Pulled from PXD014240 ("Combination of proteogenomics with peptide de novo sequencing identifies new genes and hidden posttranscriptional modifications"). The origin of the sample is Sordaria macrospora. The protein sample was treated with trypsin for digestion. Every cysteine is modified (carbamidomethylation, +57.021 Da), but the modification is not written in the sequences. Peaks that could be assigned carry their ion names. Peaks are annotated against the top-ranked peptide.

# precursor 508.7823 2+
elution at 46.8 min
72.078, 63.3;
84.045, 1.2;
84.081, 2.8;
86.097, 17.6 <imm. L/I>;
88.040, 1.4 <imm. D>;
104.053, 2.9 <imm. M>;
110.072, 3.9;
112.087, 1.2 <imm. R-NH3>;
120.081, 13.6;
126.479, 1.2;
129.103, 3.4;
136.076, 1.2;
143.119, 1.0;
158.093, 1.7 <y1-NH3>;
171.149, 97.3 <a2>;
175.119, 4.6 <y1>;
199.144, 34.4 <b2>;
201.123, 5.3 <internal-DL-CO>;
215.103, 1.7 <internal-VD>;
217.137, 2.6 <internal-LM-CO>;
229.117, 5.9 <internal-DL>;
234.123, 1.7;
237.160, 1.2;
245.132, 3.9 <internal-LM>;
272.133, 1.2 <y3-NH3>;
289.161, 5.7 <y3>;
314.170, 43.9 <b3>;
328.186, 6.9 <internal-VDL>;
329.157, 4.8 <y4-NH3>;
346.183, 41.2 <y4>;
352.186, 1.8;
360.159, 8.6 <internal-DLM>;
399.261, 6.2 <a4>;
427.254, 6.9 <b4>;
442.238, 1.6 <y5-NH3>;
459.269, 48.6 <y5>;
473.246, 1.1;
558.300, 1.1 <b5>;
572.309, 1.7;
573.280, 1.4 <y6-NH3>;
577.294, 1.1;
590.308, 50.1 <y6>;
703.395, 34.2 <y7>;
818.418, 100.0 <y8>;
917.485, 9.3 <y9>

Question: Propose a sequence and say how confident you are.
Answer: VVDLMLGGGR (confidence 99%)

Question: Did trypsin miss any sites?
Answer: The peptide contains none.

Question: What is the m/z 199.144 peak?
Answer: That peak, m/z 199.144, is b2: the first 2 residues (VV), charge 1+.